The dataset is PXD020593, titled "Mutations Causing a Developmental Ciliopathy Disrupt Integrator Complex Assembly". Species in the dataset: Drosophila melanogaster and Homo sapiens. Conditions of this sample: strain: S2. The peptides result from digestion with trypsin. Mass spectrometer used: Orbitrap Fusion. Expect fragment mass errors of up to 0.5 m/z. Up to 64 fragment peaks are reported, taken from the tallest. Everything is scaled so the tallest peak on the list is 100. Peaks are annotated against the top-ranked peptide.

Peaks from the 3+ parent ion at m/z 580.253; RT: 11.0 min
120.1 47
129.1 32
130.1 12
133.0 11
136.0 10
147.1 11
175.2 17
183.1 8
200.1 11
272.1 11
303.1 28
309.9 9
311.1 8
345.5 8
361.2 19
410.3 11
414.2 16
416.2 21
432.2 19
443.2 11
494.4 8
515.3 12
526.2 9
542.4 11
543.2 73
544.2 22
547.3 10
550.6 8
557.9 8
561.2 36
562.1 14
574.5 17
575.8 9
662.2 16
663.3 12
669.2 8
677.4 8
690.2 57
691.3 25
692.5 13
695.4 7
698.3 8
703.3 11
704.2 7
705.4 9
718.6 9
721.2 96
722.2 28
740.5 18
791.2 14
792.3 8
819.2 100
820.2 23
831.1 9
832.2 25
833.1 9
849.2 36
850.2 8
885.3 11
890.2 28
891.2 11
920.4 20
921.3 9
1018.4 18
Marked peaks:
175.2: y1 +R
303.1: y2 +Q
432.2: y3 +E
561.2: y4 +E
721.2: y5 +C[Carbamidomethyl]
361.2: y5^2+
849.2: y6 +Q
920.4: y7 +A
414.2: b3 +RQE
543.2: b4 +E
272.1: b4^2+
690.2: b5 +F
345.5: b5^2+
819.2: b6 +E
410.3: b6^2+
1018.4: b8 +AQ
703.3: y5-18
129.1: a1
662.2: a5
574.5: p-18^3+
120.1: imm. F
562.1: y4 iso1
691.3: b5 iso1
722.2: y5 iso1
820.2: b6 iso1
850.2: y6 iso1
921.3: y7 iso1
Top hit: RQEEFEAQC[Carbamidomethyl]EEQR
Conf.: firm, 99%
Also possible: nothing close
Chemical formula: C69H107N23O28S
Cleavages seen: 10 of 12
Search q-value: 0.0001
From protein: LD41464p (Dmel\CG17002, Q7JQT8)
Residues: 40-52
Protein's organism: Drosophila melanogaster
Stretches of unproven order: R1-E3